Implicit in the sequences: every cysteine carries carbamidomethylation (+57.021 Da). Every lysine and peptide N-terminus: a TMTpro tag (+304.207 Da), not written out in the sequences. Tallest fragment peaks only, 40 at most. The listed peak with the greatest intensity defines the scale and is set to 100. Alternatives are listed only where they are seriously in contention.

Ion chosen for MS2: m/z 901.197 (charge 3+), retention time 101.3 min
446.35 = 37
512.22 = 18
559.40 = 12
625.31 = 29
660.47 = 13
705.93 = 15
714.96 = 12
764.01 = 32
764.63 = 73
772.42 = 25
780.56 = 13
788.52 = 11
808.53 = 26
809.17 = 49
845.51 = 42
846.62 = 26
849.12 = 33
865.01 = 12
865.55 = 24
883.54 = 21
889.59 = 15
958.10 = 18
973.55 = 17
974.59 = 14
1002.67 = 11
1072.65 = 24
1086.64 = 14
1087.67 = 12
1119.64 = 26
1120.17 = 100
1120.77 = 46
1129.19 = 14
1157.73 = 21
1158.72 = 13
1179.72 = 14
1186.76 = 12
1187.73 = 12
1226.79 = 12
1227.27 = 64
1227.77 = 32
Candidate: LVVSEGILAGTTVALQGQTITLGR (prob. 90%)
Formula: C113[13C]7H210N30[15N]2O37
Matched intensity: 33%
Bonds covered: 11 of 23
Protein match: FHA domain-containing protein (KY5_4102c, A0A291QBE0)
Precursor neutral mass: 2700.569 Da
Ion assignments: 845.51 [y8], 446.35 [y4], 764.01 [b13-H2O 2+], 808.53 [b14 2+], 846.62 [y8 isotope], 1157.73 [y11], 973.55 [y9], 889.59 [b6], 1086.64 [y10], 1158.72 [y11 isotope], 660.47 [y6], 1226.79 [b22-H2O 2+ or b10-NH3], 1087.67 [y10 isotope], 865.01 [b15 2+], 1186.76 [b9], 559.40 [y5], 1002.67 [b7], 788.52 [y7]

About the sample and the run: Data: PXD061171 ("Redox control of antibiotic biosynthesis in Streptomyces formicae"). The sample was obtained from Streptomyces formicae. Recorded for this sample: material: whole-cell biomass; medium: SFM agar; time: 5 days growth. Protein digestion was performed with trypsin. Instrument: Orbitrap Eclipse; fragmentation: CID. Fragment masses are of low resolution, good to about 0.5 m/z.